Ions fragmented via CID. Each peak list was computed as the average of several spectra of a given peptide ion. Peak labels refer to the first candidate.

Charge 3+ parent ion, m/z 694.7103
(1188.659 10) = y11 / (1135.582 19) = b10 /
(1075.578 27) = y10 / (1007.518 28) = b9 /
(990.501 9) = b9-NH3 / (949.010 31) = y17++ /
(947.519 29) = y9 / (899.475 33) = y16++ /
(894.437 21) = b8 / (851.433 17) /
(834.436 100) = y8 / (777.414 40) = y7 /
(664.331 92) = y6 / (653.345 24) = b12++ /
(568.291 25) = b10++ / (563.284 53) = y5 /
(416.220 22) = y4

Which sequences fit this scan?
ANVDMLHLIQLGLTFSGPR
Confidence: 99%

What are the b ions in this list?
b8, b9, b10 and b12.

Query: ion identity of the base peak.
m/z 834.436 is identified as y8, representing the last 8 residues (GLTFSGPR), charge 1+.

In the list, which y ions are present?
y4, y5, y6, y7, y8, y9, y10, y11, y16 and y17.